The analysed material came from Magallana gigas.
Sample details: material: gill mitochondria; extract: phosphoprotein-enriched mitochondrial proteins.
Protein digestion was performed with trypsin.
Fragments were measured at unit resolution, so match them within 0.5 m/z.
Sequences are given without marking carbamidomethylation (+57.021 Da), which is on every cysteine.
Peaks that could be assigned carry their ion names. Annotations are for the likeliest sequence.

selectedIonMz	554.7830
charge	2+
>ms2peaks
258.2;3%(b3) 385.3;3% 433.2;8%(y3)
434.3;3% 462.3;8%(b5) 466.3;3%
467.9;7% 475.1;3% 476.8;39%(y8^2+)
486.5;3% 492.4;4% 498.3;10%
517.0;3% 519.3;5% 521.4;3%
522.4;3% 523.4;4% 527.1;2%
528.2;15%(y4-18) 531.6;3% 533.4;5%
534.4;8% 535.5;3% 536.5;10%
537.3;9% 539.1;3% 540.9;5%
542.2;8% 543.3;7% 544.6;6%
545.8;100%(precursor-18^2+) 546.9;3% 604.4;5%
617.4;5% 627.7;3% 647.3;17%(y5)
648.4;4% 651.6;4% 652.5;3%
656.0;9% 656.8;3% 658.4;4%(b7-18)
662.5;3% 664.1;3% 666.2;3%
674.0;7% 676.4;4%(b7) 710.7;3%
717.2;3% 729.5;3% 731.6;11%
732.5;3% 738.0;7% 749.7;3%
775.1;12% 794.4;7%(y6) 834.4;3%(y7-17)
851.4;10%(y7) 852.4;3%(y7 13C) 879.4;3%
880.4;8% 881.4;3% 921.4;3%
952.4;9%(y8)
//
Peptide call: GVTGFTIEER (99%)
Modified residues: none | Elemental formula: C48H77N13O17 | Theoretical neutral mass: 1107.5560 Da | Error: -4.1 ppm | Intensity explained: 50% | Cleavages seen: 5 of 9 | Precursor neutral mass: 1107.551 Da | Residues the ladder does not order: G1-V2, T6-I7, E8-R10